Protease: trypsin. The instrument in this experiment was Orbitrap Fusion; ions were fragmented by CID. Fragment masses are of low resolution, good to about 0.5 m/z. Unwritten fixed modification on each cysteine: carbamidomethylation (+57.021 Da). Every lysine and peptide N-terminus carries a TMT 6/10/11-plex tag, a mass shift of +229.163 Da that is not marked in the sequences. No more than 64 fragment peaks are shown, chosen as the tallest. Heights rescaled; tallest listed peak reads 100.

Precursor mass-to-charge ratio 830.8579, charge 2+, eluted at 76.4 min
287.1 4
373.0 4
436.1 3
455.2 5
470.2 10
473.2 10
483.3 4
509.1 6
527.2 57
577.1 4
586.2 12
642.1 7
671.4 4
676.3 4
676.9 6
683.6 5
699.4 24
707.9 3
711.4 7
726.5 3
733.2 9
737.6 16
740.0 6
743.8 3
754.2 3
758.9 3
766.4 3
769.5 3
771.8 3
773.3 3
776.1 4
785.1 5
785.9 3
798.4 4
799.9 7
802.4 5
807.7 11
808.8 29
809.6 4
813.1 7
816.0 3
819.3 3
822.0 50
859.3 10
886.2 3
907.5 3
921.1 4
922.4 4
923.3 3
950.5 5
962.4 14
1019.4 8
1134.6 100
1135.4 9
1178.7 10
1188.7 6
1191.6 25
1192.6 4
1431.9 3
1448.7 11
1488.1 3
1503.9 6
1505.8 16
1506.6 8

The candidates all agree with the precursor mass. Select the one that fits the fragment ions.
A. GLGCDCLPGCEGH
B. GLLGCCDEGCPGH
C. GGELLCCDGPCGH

Answer: C
Match counts for b and y ions: 4 for A, 7 for B and 17 for C.

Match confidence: high, 99%
Peak assignments: 1134.6 (b8); 527.2 (y5); 822.0 (parent-H2O^2+); 1191.6 (b9); 699.4 (b5); 1505.8 (b12); 962.4 (y8); 586.2 (b4); 1448.7 (b11); 470.2 (y4); 859.3 (b6); 473.2 (b3); 1135.4 (b8 13C); 1506.6 (b12 13C); 1019.4 (b7); 802.4 (y7); 455.2 (b3-H2O); 373.0 (y3); 671.4 (a5); 1192.6 (b9 13C); 287.1 (b1)